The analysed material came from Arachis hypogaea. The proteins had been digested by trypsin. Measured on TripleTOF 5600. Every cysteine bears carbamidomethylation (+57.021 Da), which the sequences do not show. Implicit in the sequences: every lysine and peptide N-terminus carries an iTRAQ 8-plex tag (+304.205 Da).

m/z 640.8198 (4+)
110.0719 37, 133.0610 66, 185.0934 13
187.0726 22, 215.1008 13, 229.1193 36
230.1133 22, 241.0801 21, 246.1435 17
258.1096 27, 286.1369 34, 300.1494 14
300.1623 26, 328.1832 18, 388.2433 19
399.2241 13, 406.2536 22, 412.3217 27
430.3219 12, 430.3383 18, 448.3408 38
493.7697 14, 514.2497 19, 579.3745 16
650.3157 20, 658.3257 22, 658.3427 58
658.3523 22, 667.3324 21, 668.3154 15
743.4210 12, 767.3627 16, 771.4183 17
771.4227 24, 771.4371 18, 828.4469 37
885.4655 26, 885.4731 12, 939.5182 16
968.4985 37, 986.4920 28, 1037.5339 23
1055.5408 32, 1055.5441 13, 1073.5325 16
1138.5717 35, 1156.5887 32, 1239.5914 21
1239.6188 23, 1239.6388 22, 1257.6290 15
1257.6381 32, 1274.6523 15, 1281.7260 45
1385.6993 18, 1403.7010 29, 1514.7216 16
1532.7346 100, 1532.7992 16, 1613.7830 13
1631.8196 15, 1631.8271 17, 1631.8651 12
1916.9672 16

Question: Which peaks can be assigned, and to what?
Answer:
133.0610 → y1 +N
246.1435 → y2 +L
406.2536 → b1 +T
658.3427 → b3 +HD
771.4371 → b4 +L
828.4469 → b5 +G
885.4731 → b6 +G
493.7697 → b7^2 +T
1073.5325 → b8 +S
1403.7010 → b11 +TTQ
1532.7346 → b12 +E
1631.8196 → b13 +V
1916.9672 → b16 +VDA
229.1193 → y2-NH3
300.1494 → y3-NH3
968.4985 → b7-H2O
1055.5408 → b8-H2O
1156.5887 → b9-H2O
1257.6381 → b10-H2O
1385.6993 → b11-H2O
1514.7216 → b12-H2O
1613.7830 → b13-H2O
187.0726 → int(DA)
215.1008 → int(VD)
230.1133 → int(TQ)
258.1096 → int(QE)
286.1369 → int(DLG)
328.1832 → int(EVV)
399.2241 → int(DAVL)
110.0719 → imm H

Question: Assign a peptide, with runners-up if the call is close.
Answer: THDLGGTSTTQEVVDAVLDALN (99%)

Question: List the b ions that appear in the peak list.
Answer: b1, b3, b4, b5, b6, b7, b8, b11, b12, b13 and b16.

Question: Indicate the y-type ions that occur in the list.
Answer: y1 and y2.

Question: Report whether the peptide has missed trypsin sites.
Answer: No.